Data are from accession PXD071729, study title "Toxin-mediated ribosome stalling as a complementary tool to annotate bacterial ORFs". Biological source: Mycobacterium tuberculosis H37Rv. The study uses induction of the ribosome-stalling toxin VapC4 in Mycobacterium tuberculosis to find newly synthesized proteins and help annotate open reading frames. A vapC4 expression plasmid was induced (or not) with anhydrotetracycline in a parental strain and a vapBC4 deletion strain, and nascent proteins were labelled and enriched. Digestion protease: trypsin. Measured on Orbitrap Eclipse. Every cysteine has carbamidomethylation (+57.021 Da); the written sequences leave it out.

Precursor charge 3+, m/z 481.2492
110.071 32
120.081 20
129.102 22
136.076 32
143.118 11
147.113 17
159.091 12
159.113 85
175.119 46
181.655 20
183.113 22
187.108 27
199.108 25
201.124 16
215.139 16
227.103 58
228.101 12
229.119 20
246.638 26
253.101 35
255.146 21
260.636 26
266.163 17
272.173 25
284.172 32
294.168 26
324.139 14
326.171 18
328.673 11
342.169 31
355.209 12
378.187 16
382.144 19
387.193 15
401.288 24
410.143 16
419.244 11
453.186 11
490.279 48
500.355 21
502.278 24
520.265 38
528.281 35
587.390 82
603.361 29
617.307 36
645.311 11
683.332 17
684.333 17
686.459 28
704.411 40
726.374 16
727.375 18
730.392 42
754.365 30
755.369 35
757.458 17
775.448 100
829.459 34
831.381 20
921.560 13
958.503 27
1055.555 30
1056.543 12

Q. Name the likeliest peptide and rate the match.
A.
* LDGTPEVIDFAHK [very strong]

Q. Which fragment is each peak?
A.
110.071	immonium H
120.081	immonium F
129.102	y1-H2O
147.113	y1
201.124	a2
229.119	b2
266.163	y2-H2O
284.172	y2
326.171	int PEV
355.209	y3
387.193	b4
502.278	y4
528.281	y9++
617.307	y5
730.392	y6
829.459	y7
958.503	y8
1055.555	y9
Another precursor seems to contribute: RHPEYAVSVLLR/3 at m/z 480.61, with y1 175.119, b2 294.168, y3 401.288, y4 500.355, b4 520.265, y5 587.390, b5 683.332, y6 686.459, b6 754.365